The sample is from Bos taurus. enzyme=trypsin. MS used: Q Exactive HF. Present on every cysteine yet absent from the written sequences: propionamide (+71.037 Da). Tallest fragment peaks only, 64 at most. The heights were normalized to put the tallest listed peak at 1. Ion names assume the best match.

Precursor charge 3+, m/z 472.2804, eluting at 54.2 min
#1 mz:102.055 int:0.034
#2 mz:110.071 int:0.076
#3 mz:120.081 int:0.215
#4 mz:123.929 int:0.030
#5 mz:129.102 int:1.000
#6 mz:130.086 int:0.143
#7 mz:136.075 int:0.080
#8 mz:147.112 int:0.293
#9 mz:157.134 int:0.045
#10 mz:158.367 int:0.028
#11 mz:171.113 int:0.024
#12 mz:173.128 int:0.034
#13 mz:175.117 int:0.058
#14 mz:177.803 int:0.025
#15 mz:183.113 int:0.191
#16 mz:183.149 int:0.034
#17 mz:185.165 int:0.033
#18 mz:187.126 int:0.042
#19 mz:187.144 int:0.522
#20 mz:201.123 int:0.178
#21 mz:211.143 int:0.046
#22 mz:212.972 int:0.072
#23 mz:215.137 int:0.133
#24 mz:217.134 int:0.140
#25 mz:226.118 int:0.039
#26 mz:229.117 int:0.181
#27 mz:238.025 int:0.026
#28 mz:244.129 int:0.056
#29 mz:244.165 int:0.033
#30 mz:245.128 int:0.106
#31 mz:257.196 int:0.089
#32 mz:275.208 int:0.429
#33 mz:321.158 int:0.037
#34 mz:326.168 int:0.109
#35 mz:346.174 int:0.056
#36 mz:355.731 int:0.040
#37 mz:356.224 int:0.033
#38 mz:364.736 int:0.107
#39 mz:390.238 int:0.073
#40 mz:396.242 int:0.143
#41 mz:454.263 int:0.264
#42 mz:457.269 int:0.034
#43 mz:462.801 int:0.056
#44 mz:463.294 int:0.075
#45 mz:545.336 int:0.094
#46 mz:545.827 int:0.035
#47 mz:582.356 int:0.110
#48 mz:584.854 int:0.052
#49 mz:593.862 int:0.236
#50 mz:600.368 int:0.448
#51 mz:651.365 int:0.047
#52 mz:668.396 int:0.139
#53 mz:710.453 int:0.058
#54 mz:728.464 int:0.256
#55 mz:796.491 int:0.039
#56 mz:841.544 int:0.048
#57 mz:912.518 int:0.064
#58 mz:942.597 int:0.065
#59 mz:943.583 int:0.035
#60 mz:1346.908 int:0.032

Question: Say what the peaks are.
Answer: y1 +K = 147.112; y2 +K = 275.208; y3 +D = 390.238; y5 +PL = 600.368; y6 +K = 728.464; y6^2 = 364.736; y7 +I = 841.544; y8 +T = 942.597; y9^2 +F = 545.336; y10^2 +P = 593.862; y10^3 = 396.242; b2 +LD = 229.117; b3 +P = 326.168; b8 = 912.518; y1-18 = 129.102; y1-17 = 130.086; y2-18 = 257.196; y5-18 = 582.356; y6-18 = 710.453; y6-18^2 = 355.731; y6-17^2 = 356.224; y8-18^2 = 462.801; y8-17^2 = 463.294; y10-18^2 = 584.854; a2 = 201.123; internal-PL-28 = 183.149; internal-TI-28 = 187.144; internal-PL = 211.143; internal-TI = 215.137; internal-PF-28 = 217.134; internal-DK = 244.129; internal-PF = 245.128; internal-PFT = 346.174; internal-KPLD = 454.263; imm F = 120.081

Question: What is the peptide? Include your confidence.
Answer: LDPFTIKPLDKK
Confidence: confident